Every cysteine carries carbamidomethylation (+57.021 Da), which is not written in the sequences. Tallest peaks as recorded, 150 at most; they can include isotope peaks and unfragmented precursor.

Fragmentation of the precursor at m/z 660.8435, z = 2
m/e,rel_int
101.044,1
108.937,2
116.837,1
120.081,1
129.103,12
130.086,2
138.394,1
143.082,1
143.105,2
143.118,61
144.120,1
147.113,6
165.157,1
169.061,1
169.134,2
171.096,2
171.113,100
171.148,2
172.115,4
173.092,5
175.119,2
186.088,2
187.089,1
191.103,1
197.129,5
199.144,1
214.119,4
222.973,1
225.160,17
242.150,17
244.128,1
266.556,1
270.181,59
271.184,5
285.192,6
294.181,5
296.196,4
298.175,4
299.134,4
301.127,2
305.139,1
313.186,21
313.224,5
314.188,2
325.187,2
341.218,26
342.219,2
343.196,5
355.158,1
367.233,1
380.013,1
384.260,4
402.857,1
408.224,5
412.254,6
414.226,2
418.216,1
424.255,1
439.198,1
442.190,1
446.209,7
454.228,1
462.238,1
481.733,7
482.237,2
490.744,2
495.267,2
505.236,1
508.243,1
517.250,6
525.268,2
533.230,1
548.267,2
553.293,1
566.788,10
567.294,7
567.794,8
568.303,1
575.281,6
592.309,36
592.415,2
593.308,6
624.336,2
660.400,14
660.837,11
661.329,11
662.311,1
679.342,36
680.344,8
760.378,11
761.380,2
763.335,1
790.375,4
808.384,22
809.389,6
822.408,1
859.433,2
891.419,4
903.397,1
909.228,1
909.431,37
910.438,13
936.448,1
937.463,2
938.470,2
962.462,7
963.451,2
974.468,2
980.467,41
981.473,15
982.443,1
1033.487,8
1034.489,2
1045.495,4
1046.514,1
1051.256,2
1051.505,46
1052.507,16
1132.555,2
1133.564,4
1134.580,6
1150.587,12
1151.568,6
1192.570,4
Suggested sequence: AVVAATESPSNFK
P(correct): 0.99
Close rivals: none close
PTMs: none
Molecular formula: C58H93N15O20
Calculated mass: 1319.6721 Da
Error: +0.2 ppm
Cleavages seen: 10 of 12
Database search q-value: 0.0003
From protein: C-1-tetrahydrofolate synthase, cytoplasmic (PSYICH_LOCUS15104, A0A9P0GLG2)
Position in protein: 831-843
Species: Psylliodes chrysocephalus
Neutral mass: 1319.672 Da
Annotation: 171.113 b2; 143.118 a2; 270.181 b3; 1051.505 y10; 980.467 y9; 909.431 y8; 592.309 y5; 679.342 y6; 341.218 b4; 808.384 y7; 242.150 VAA internal; 1052.507 y10 iso1; 981.473 y9 iso1; 910.438 y8 iso1; 129.103 y1-18; 566.788 y11-18^2+; 567.794 y11-18^2+ iso2; 680.344 y6 iso1; 1033.487 y10-18; 481.733 y9-18^2+; 962.462 y9-18; 567.294 y11-18^2+ iso1; 446.209 y8-18^2+; 593.308 y5 iso1; 412.254 b5; 575.281 y5-17; 517.250 y10-18^2+; 809.389 y7 iso1; 147.113 y1; 271.184 b3 iso1; 313.224 a4; 294.181 y2; 408.224 y3; 343.196 VAAT internal; 173.092 AT internal; 384.260 a5; 790.375 y7-18; 891.419 y8-18; 299.134 PSN internal; 172.115 b2 iso1; 1132.555 y11-18; 1034.489 y10-18 iso1; 130.086 y1-17; 624.336 b7-18; 482.237 y9-18^2+ iso1; 171.148 VV-28 internal; 342.219 b4 iso1; 199.144 VV internal; 143.082 AA internal; 244.128 AAT internal; 144.120 a2 iso1; 120.081 imm F

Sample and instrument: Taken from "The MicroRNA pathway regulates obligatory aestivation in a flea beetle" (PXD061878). This sample is of Psylliodes chrysocephalus origin. Conditions of this sample: material: whole body, adult females (pool of 4). Digest: trypsin. Fragmentation: HCD; instrument: Q Exactive.